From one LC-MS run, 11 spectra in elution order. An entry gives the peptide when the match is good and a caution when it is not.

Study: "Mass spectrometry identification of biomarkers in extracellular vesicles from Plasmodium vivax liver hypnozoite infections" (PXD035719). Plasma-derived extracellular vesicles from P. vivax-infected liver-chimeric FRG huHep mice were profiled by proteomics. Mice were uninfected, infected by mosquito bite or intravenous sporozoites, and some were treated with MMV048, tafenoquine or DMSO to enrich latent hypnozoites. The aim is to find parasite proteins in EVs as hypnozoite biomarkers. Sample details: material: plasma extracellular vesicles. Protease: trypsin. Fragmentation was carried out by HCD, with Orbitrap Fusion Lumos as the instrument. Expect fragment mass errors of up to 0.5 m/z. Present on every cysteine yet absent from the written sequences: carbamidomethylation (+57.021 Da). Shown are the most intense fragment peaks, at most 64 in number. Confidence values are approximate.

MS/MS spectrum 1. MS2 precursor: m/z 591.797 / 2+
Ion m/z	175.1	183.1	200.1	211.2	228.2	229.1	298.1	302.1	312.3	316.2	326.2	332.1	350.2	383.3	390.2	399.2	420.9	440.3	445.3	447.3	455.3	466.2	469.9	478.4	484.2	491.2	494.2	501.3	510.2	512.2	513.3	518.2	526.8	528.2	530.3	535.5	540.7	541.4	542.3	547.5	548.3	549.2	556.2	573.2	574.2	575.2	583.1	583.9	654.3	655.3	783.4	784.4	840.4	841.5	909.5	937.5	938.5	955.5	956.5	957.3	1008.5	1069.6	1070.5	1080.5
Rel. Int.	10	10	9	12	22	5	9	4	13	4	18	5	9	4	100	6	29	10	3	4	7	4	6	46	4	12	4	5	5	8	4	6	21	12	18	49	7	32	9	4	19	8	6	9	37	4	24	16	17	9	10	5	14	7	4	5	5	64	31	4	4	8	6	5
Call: LNN[+0.9840]GEITQHR
Probability: 98%
Modifications: deamidation on N3
Calculated monoisotopic mass: 1181.5789 Da
Matched intensity: 56%
Annotation: 955.5 y8, 535.5 y9++, 478.4 y8++, 541.4 y4, 956.5 y8 isotope, 420.9 y7++, 583.1 parent-H2O++, 228.2 b2, 326.2 b3-NH3, 654.3 y5, 840.4 y7, 312.3 y2, 211.2 b2-NH3, 175.1 y1, 783.4 y6, 440.3 y3, 542.3 y4 isotope, 200.1 a2, 655.3 y5 isotope, 512.2 b5-NH3, 1069.6 y9, 841.5 y7 isotope, 1070.5 y9 isotope, 938.5 y8-NH3, 937.5 y8-H2O, 784.4 y6 isotope, 501.3 a5, 1008.5 b9, 513.3 b5-NH3 isotope

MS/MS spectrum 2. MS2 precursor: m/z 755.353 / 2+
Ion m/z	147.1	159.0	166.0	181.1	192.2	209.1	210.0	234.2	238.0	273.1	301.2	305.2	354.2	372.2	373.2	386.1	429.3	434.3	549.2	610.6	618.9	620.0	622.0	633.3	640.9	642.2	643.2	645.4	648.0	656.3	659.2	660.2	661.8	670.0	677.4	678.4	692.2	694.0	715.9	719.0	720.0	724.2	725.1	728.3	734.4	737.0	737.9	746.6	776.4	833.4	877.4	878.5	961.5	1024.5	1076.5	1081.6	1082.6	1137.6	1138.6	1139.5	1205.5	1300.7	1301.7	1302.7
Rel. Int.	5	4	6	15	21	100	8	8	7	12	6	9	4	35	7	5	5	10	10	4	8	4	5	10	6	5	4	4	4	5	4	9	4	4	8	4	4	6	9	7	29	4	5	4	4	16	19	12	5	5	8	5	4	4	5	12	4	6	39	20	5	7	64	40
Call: AHYGGFTVQN[+0.9840]EASK
Probability: 98%
Modifications: deamidation on N10
Calculated monoisotopic mass: 1508.6896 Da
Matched intensity: 72%
Annotation: 209.1 b2, 1301.7 y12, 1302.7 y12 isotope, 1138.6 y11, 372.2 b3, 720.0 y13++, 192.2 b2-NH3, 1139.5 y11 isotope, 181.1 a2, 746.6 parent-H2O++, 1081.6 y10, 549.2 y5, 434.3 y4, 633.3 b6, 305.2 y3, 677.4 y6, 234.2 y2, 877.4 y8, 373.2 b3 isotope, 1076.5 b10, 147.1 y1, 833.4 b8, 776.4 y7, 878.5 y8 isotope, 429.3 b4, 1205.5 b11, 1024.5 y9, 734.4 b7, 961.5 b9, 354.2 b3-H2O, 678.4 y6 isotope, 1082.6 y10 isotope

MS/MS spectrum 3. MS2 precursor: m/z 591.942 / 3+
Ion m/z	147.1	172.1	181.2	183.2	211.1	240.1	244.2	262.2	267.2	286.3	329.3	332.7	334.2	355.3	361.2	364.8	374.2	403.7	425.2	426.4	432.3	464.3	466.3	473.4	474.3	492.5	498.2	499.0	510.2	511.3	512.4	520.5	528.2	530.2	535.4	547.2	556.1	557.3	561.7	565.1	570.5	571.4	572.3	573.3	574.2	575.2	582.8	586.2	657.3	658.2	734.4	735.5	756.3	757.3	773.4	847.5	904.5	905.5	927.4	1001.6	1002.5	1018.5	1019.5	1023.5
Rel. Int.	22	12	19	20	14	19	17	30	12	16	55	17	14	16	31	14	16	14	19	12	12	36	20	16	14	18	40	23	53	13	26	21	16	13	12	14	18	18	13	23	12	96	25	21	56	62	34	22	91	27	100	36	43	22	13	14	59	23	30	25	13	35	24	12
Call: HEQDM[+15.9949]VNGIM[+31.9898]PIVDK
Probability: 90%
Modifications: oxidation on M5 and dioxidation on M10
Calculated monoisotopic mass: 1772.8073 Da
Matched intensity: 59%
Annotation: 734.4 y6, 571.4 y5, 657.3 b5, 904.5 y8, 329.3 b5++, 510.2 b4, 756.3 b6, 735.5 y6 isotope, 464.3 b8++, 1018.5 y9, 361.2 y3, 262.2 y2, 927.4 b8, 658.2 b5 isotope, 1001.6 y9-NH3, 572.3 y5 isotope, 1019.5 y9 isotope, 905.5 y8 isotope, 757.3 b6 isotope, 147.1 y1, 586.2 parent-H2O+++, 181.2 y3++, 244.2 y2-H2O, 286.3 y5++, 847.5 y7, 474.3 y4, 511.3 b4 isotope, 1002.5 y9-NH3 isotope, 267.2 b2

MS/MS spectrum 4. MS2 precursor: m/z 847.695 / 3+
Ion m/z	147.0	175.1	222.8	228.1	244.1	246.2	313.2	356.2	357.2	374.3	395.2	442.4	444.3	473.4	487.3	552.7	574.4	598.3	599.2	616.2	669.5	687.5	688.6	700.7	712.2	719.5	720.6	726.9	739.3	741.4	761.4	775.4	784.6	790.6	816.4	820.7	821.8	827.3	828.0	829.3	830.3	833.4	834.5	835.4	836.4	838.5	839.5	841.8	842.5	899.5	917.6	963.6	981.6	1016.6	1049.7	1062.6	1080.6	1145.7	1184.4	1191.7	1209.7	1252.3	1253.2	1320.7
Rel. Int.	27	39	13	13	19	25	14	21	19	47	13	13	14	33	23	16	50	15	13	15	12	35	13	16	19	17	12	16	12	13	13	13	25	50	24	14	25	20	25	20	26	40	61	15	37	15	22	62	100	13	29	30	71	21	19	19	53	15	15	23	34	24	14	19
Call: unknown

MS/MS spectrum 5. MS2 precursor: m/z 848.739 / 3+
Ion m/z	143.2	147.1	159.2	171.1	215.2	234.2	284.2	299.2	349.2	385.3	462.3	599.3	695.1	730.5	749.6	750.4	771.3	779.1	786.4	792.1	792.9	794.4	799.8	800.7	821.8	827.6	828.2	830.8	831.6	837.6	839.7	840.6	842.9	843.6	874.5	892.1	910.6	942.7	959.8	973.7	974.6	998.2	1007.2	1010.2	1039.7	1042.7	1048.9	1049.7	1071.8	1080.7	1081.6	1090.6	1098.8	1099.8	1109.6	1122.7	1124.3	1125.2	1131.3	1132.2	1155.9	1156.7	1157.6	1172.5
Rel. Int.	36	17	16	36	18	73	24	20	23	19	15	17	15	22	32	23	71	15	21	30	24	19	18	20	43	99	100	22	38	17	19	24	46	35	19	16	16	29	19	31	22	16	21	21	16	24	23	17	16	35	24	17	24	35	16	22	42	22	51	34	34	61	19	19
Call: GLLTFETSSALGPQM[+15.9949]SATVHLDSK plus a potassium ion in place of a proton (+37.956 Da), site not determined
Probability: 85%
Close rivals: anything else (prob. 15%)
Annotation: 234.2 y2, 1131.3 y21++, 842.9 parent-H2O+++, 171.1 b2, 143.2 a2, 1080.7 y20++, 1155.9 b22++, 973.7 b19++, 1098.8 b21++, 284.2 b3, 349.2 y3, 1007.2 y19++, 794.4 b15++, 385.3 b4, 599.3 y5, 147.1 y1, 462.3 y4

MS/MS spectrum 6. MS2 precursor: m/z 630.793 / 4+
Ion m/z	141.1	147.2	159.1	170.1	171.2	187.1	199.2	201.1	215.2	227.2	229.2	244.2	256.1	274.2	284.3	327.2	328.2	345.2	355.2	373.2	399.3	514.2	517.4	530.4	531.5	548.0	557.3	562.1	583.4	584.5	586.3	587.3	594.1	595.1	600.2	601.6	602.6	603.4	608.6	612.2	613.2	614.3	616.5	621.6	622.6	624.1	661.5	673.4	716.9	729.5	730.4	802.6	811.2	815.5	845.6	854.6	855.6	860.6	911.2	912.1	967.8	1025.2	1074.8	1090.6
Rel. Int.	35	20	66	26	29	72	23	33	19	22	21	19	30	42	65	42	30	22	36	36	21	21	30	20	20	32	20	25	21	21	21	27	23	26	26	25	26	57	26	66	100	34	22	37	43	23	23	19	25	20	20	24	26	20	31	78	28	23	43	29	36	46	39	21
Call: ADSVVDLLSYNVQGSGETTYDHK with a sodium ion in place of a proton (+21.982 Da) (unlocalised)
Probability: 90%
Annotation: 854.6 y15++, 187.1 b2, 159.1 a2, 284.3 y2, 1025.2 y18++, 622.6 y11++, 911.2 y16++, 274.2 b3, 1074.8 y19++, 355.2 b4-H2O, 373.2 b4, 967.8 y17++, 256.1 b3-H2O, 587.3 b6, 562.1 y4, 716.9 y19+++, 345.2 a4, 399.3 y3, 530.4 y9++, 147.2 y1, 729.5 y13++

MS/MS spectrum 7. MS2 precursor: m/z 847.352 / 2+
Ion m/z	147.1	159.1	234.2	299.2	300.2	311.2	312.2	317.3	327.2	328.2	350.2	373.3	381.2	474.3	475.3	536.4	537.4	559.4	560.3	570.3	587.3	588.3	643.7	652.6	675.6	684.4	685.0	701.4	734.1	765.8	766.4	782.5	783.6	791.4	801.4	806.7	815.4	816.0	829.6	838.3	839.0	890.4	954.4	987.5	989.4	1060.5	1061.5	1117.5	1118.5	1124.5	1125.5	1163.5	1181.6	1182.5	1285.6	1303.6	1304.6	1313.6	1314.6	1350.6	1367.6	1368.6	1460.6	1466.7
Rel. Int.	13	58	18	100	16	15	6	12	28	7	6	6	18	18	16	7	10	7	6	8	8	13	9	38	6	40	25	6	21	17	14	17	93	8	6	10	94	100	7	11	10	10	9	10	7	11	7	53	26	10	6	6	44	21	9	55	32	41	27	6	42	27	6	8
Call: YYWGGLYSWDM[+15.9949]SK and a sodium ion in place of a proton (+21.982 Da), position not fixed by the fragments
Probability: 90%
Annotation: 299.2 a2, 159.1 Imm-W, 1181.6 y10, 1367.6 y11, 1313.6 b10, 684.4 y11++, 327.2 b2, 1314.6 b10 isotope, 1368.6 y11 isotope, 1182.5 y10 isotope, 381.2 y3, 234.2 y2, 765.8 y12++, 147.1 y1, 838.3 parent-H2O++, 1124.5 y9, 1285.6 a10, 954.4 y7, 570.3 b4, 791.4 y6, 1460.6 b11, 1163.5 y10-H2O, 1350.6 y11-NH3, 1125.5 y9 isotope

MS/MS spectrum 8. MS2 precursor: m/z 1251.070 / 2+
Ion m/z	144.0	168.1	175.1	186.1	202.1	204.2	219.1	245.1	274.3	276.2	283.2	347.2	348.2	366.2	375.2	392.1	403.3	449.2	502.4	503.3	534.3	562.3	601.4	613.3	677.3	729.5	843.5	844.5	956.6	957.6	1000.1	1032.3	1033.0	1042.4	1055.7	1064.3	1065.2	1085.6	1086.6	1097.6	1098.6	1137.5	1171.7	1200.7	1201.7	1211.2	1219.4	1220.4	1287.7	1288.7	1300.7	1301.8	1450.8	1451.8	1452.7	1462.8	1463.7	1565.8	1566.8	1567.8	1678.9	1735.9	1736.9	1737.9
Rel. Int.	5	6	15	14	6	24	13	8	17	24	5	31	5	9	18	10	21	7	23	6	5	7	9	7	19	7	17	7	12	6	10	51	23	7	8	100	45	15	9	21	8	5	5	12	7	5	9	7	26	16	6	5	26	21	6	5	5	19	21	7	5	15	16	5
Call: AM[+15.9949]GVPM[+31.9898]MGLDYSDEINQVVEVR
Probability: 45%
Close rivals: AM[+15.9949]GVPMM[+31.9898]GLDYSDEINQVVEVR (prob. 40%)
Annotation, taking the likeliest candidate: 1064.3 y18++, 347.2 a4, 1450.8 y12, 1287.7 y11, 276.2 b3, 502.4 y4, 403.3 y3, 1451.8 y12 isotope, 1566.8 y13 isotope, 1565.8 y13, 375.2 b4, 274.3 y2, 843.5 y7, 1288.7 y11 isotope, 1736.9 y15 isotope, 1735.9 y15, 1085.6 y9, 175.1 y1, 219.1 b2, 1200.7 y10, 956.6 y8, 601.4 y5, 1086.6 y9 isotope, 844.5 y7 isotope, 1201.7 y10 isotope, 729.5 y6, 957.6 y8 isotope, 503.3 y4 isotope, 202.1 b2-NH3, 1678.9 y14

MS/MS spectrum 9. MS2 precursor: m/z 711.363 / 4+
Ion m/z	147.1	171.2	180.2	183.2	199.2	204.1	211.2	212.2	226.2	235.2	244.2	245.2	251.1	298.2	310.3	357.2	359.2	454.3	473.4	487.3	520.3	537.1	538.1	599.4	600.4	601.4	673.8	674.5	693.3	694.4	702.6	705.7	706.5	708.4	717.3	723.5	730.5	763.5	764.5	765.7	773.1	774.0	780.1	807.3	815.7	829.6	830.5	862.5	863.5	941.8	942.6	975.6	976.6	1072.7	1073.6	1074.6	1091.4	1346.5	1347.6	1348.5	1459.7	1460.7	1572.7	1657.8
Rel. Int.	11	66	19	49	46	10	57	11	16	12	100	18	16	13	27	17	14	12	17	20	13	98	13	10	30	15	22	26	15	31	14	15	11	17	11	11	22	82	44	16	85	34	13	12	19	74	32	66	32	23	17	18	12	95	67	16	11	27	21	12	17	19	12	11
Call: VVSM[+31.9898]DENFHPLNELIPLVYIQDPK
Probability: 85%
Close rivals: anything else (prob. 15%)
Modifications: dioxidation on M4
Calculated monoisotopic mass: 2841.4259 Da
Matched intensity: 60%
Annotation: 244.2 y2, 537.1 y9++, 1072.7 y9, 773.1 b13++, 763.5 y6, 829.6 b14++, 1073.6 y9 isotope, 862.5 y7, 171.2 a2, 199.2 b2, 764.5 y6 isotope, 863.5 y7 isotope, 600.4 y5, 487.3 y4, 180.2 y3++, 975.6 y8, 708.4 b12++, 226.2 y2-H2O, 705.7 y12-H2O++, 693.3 b6, 601.4 y5 isotope, 359.2 y3, 807.3 b7, 976.6 y8 isotope, 147.1 y1, 1657.8 b14, 1091.4 b9

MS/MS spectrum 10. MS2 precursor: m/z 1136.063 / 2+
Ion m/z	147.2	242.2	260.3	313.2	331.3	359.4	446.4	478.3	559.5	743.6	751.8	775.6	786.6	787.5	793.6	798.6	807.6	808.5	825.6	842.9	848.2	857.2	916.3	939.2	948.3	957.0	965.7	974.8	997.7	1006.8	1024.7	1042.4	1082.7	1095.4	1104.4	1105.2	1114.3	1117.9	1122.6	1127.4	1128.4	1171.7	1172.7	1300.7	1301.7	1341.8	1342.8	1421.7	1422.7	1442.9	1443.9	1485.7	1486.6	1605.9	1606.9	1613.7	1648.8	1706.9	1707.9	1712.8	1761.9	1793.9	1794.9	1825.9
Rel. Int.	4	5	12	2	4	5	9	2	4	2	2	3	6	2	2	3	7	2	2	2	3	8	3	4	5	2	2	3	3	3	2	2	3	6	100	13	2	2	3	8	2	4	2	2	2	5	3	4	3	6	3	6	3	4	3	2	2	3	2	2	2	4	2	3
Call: STAAM[+15.9949]STYTGIFTDQVLSVLK, carrying a sodium ion in place of a proton (+21.982 Da) at an undetermined site
Probability: 90%
Annotation: 260.3 y2 or b3, 446.4 y4, 1127.4 parent-H2O++, 1442.9 y13, 1485.7 b14, 786.6 y7, 359.4 y3, 1341.8 y12, 559.5 y5, 331.3 b4, 1605.9 y14, 1171.7 y10, 147.2 y1, 1793.9 y16, 1486.6 b14 isotope, 1342.8 y12 isotope, 1443.9 y13 isotope, 1082.7 b11-H2O, 1606.9 y14 isotope, 1825.9 b17, 1706.9 y15, 1794.9 y16 isotope, 1172.7 y10 isotope, 1712.8 b16, 1707.9 y15 isotope, 787.5 y7 isotope, 1024.7 y9, 313.2 b4-H2O, 478.3 b5, 1613.7 b15

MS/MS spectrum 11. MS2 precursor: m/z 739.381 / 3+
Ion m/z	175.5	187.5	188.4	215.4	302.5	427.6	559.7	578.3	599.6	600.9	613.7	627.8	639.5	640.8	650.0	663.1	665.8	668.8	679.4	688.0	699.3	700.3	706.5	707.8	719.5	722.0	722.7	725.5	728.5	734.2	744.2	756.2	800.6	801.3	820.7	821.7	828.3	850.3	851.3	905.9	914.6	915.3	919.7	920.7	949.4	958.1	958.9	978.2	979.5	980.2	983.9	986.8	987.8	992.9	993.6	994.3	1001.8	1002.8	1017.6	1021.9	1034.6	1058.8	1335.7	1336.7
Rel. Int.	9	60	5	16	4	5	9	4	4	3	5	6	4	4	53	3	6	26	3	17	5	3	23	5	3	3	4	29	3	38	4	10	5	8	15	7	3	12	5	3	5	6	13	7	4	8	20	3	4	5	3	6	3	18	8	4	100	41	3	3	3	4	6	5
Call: not identified